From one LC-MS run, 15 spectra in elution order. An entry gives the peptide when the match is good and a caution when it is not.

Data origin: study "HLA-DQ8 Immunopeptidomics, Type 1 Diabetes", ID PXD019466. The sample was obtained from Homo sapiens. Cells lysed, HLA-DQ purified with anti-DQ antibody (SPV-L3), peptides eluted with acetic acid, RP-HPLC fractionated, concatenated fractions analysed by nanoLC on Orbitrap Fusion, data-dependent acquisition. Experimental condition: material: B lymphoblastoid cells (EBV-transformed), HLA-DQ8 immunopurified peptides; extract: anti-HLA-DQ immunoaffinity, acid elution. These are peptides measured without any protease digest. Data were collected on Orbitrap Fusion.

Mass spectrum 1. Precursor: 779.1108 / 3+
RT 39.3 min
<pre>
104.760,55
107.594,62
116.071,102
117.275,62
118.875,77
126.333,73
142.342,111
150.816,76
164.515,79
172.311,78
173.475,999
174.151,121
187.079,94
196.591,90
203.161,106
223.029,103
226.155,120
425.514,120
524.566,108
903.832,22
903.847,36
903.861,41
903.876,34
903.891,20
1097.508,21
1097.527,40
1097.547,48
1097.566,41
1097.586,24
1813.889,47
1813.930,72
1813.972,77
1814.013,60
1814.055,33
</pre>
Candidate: unidentified
Observed mass: 2334.311 Da

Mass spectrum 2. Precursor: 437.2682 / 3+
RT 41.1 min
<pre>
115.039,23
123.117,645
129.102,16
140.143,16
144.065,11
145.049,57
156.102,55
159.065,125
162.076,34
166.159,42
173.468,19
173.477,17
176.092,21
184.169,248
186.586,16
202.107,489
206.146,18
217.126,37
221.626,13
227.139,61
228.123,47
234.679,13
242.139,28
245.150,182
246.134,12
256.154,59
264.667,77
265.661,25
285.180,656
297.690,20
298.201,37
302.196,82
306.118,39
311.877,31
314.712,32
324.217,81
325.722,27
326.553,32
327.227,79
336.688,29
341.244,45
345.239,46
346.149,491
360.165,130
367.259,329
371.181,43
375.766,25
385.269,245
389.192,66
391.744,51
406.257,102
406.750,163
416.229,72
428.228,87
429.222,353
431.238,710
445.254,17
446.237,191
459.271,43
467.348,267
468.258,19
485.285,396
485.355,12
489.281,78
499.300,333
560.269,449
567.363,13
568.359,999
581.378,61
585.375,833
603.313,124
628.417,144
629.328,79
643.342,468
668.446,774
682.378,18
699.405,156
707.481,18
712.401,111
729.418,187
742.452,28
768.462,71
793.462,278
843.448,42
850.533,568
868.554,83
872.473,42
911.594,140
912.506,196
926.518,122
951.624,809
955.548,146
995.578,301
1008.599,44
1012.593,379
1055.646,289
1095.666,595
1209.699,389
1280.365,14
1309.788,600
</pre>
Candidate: no confident match
Observed mass: 1308.783 Da

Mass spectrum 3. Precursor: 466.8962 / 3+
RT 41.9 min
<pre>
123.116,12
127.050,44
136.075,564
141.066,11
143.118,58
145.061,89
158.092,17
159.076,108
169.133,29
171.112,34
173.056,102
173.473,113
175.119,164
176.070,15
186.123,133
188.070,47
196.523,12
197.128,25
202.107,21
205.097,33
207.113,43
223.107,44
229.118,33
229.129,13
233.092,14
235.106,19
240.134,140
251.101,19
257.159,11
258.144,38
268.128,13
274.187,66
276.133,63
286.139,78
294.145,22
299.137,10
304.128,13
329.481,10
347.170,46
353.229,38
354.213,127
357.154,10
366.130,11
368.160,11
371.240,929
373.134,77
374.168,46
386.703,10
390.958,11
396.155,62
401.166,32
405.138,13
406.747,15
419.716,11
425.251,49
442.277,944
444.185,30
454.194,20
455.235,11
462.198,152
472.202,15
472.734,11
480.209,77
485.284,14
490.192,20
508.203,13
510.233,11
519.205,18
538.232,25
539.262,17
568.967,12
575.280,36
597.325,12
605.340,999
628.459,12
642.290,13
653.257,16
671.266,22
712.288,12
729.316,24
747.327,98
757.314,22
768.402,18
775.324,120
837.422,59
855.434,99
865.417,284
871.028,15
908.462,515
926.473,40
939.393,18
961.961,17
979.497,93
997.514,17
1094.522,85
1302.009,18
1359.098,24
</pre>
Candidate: unidentified
Observed mass: 1397.667 Da

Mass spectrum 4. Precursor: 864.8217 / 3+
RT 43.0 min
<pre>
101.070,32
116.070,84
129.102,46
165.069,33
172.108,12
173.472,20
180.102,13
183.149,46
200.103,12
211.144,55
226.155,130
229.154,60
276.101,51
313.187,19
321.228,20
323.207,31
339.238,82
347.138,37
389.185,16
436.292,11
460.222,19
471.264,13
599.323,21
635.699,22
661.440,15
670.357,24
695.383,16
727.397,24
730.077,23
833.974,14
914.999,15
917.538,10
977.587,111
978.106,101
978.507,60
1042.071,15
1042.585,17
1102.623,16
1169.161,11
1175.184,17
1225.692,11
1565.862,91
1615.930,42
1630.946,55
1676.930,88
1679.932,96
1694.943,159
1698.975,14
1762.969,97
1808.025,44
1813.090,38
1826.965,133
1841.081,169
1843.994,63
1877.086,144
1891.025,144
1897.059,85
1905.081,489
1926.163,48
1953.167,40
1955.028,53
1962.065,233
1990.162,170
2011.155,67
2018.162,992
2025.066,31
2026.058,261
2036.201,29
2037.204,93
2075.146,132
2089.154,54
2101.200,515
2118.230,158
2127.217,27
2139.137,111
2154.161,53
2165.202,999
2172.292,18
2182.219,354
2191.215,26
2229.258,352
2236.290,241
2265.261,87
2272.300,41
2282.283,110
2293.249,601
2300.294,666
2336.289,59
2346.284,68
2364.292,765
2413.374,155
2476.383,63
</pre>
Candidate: unknown
Observed mass: 2591.443 Da

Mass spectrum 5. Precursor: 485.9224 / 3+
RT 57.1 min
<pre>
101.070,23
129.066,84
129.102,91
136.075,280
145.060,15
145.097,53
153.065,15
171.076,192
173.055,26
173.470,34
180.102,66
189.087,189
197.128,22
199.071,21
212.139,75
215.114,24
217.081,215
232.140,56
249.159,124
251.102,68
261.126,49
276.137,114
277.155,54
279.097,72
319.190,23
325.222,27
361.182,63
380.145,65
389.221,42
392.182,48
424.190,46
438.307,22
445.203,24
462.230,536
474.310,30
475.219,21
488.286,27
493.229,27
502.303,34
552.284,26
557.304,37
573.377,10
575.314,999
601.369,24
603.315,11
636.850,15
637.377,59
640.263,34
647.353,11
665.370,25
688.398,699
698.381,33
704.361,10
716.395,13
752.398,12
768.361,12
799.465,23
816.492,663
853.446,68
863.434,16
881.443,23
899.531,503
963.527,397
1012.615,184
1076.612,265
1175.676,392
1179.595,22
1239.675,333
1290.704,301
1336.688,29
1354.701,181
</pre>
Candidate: TDYLM[Oxidation]KILTERG
ID confidence: firm, 99%
Error: +1.0 ppm | Backbone bonds with an ion: 10 of 11 | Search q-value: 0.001 | Observed mass: 1454.745 Da
Fragment assignments:
232.140 → y2
361.182 → y3
462.230 → y4
575.314 → y5
688.398 → y6
816.492 → y7
963.527 → y8
1076.612 → y9
1239.675 → y10
1354.701 → y11
217.081 → b2
380.145 → b3
493.229 → b4
640.263 → b5
768.361 → b6
881.443 → b7
215.114 → y2-NH3
445.203 → y4-NH3
557.304 → y5-H2O
799.465 → y7-NH3
899.531 → y8-CH4SO
1012.615 → y9-CH4SO
1175.676 → y10-CH4SO
1290.704 → y11-CH4SO
1336.688 → y11-H2O
199.071 → b2-H2O
475.219 → b4-H2O
704.361 → b6-CH4SO
863.434 → b7-H2O
189.087 → a2
853.446 → a7
249.159 → internal YL-CO
251.102 → internal DY-CO
261.126 → internal LM[Oxidation]
276.137 → internal M[Oxidation]K
277.155 → internal YL
279.097 → internal DY
389.221 → internal LM[Oxidation]K
392.182 → internal DYL
424.190 → internal YLM[Oxidation]
502.303 → internal LM[Oxidation]KI
552.284 → internal YLM[Oxidation]K
136.075 → immonium Y

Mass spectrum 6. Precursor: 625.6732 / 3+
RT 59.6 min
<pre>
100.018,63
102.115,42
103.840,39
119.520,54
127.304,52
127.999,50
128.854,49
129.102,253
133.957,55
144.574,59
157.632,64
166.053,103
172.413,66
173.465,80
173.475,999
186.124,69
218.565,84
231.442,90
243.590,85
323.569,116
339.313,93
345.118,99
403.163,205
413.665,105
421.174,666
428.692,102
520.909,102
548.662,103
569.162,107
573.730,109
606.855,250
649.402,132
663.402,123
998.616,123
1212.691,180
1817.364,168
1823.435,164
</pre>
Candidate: GKYVPRAILVDLEPGTM[Oxidation]
ID confidence: good, 90%
Error: +0.3 ppm | Backbone bonds with an ion: 6 of 16 | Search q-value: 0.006 | Protein's organism: Homo sapiens | Observed mass: 1873.998 Da
Fragment assignments:
166.053 → y1
421.174 → y4
186.124 → b2
998.616 → b9
1212.691 → b11
606.855 → b11^2
663.402 → b12^2
403.163 → y4-H2O

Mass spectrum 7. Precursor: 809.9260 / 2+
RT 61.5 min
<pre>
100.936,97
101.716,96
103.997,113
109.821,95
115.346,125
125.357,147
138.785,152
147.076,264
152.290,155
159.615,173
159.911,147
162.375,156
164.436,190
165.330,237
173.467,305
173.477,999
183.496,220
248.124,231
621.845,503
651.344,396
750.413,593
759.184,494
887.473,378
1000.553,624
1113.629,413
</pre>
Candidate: ISLEHAVHIIEETQ
ID confidence: firm, 99%
Error: +0.7 ppm | Backbone bonds with an ion: 8 of 13 | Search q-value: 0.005 | Protein's organism: Homo sapiens | Observed mass: 1617.837 Da
Fragment assignments:
147.076 → y1
248.124 → y2
651.344 → b6
750.413 → b7
887.473 → b8
1000.553 → b9
1113.629 → b10
621.845 → b11^2

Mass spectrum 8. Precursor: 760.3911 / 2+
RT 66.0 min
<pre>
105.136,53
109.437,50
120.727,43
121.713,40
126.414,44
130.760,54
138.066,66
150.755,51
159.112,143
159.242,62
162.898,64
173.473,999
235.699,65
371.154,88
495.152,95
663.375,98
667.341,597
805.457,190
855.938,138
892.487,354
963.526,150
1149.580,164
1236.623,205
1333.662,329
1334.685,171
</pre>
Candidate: SVPSGEASAAFERLV
ID confidence: firm, 99%
Error: -0.1 ppm | Backbone bonds with an ion: 7 of 14 | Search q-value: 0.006 | Protein's organism: Homo sapiens | Observed mass: 1518.768 Da
Fragment assignments:
663.375 → y5
805.457 → y7
892.487 → y8
963.526 → y9
1149.580 → y11
1236.623 → y12
1333.662 → y13
667.341 → y13^2
159.112 → a2
371.154 → internal PSGE

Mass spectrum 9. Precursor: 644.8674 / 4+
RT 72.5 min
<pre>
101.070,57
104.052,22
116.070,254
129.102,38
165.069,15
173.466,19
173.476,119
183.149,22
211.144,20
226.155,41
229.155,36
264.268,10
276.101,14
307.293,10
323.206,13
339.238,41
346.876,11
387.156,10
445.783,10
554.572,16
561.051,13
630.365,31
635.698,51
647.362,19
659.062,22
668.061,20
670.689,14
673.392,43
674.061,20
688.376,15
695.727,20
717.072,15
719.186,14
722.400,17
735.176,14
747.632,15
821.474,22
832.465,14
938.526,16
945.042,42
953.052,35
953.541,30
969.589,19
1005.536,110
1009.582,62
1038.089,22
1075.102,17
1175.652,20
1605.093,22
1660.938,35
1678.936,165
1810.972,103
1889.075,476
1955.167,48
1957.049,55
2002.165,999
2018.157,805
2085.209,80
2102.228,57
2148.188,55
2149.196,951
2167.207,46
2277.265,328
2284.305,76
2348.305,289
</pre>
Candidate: no confident match
Observed mass: 2575.440 Da

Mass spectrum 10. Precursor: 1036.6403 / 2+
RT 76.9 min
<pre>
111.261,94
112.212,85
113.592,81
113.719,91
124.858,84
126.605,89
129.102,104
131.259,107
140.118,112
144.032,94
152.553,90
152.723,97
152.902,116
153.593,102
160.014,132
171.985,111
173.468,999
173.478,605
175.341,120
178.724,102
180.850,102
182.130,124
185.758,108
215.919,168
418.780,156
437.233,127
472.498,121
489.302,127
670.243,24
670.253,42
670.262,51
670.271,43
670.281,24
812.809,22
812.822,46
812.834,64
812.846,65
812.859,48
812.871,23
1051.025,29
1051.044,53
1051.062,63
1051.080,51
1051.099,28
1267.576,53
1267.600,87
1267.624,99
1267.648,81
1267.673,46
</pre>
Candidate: no reliable match
Observed mass: 2071.266 Da

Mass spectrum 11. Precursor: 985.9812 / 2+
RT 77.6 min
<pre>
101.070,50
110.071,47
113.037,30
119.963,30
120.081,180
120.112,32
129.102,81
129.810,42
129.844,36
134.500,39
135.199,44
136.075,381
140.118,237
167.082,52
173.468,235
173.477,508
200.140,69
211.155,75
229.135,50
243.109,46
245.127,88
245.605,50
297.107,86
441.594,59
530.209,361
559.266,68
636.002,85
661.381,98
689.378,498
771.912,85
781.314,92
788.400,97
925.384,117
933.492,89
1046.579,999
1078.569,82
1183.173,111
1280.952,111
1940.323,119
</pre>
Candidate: KFHYLPFLPSTEDVYD
ID confidence: good, 90%
Error: +0.8 ppm | Backbone bonds with an ion: 5 of 15 | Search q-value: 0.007 | Protein's organism: Homo sapiens | Observed mass: 1969.948 Da
Fragment assignments:
297.107 → y2
925.384 → y8
689.378 → b5
933.492 → b7
1046.579 → b8
788.400 → b13^2
559.266 → b4-NH3
661.381 → a5
245.127 → internal PF
530.209 → internal PSTED
110.071 → immonium H
120.081 → immonium F
136.075 → immonium Y

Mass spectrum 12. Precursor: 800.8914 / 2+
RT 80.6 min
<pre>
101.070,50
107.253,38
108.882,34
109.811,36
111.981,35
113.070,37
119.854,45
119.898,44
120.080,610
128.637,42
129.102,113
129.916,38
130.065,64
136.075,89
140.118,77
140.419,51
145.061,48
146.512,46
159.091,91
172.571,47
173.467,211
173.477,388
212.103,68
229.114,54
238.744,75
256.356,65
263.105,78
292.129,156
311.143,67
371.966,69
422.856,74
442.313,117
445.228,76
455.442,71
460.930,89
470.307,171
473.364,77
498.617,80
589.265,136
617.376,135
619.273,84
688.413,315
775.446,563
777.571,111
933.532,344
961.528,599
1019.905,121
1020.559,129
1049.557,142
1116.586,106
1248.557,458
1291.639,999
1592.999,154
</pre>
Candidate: RSIIFASWSAGDFGS
ID confidence: good, 90%
Error: +0.1 ppm | Backbone bonds with an ion: 6 of 14 | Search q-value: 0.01 | Protein's organism: Homo sapiens | Observed mass: 1599.768 Da
Fragment assignments:
470.307 → b4
617.376 → b5
688.413 → b6
775.446 → b7
961.528 → b8
1291.639 → b12
145.061 → y2-H2O
292.129 → y3-H2O
442.313 → a4
933.532 → a8
263.105 → internal DF
120.080 → immonium F
159.091 → immonium W

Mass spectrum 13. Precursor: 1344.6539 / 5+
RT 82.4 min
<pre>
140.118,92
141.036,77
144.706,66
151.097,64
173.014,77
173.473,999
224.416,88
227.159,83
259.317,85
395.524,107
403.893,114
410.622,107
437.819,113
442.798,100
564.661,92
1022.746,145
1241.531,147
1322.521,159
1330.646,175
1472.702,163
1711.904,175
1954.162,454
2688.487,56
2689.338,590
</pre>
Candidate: not identified
Observed mass: 6718.233 Da

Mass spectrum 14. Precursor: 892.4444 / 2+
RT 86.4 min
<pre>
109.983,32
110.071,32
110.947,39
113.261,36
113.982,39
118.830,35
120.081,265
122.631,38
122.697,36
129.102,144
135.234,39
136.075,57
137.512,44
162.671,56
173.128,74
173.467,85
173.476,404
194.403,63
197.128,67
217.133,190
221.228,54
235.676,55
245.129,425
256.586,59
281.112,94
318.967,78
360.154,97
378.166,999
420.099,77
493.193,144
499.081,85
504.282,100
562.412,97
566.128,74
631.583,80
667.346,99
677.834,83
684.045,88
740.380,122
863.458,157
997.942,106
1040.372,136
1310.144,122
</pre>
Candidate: FIKDYPVVSIEDPFD
ID confidence: good, 90%
Error: +1.5 ppm | Backbone bonds with an ion: 6 of 14 | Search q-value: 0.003 | Protein's organism: Homo sapiens | Observed mass: 1782.874 Da
Fragment assignments:
281.112 → y2
378.166 → y3
493.193 → y4
504.282 → b4
667.346 → b5
863.458 → b7
360.154 → y3-H2O
120.081 → immonium F
136.075 → immonium Y

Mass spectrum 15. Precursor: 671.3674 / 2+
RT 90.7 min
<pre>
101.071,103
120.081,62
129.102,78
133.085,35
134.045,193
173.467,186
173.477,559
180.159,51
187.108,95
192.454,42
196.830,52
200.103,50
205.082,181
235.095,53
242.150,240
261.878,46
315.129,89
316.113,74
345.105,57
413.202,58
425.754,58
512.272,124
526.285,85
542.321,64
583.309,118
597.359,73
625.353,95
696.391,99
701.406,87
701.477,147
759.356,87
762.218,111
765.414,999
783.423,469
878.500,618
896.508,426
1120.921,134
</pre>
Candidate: LPVSEVASILQAD
ID confidence: firm, 99%
Error: +1.1 ppm | Backbone bonds with an ion: 7 of 12 | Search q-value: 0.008 | Protein's organism: Homo sapiens | Observed mass: 1340.720 Da
Fragment assignments:
134.045 → y1
205.082 → y2
526.285 → b5
625.353 → b6
696.391 → b7
783.423 → b8
896.508 → b9
315.129 → y3-H2O
316.113 → y3-NH3
765.414 → b8-H2O
878.500 → b9-H2O
597.359 → a6
187.108 → internal VS
200.103 → internal QA
242.150 → internal LQ
413.202 → internal PVSE
512.272 → internal PVSEV
583.309 → internal PVSEVA
101.071 → immonium Q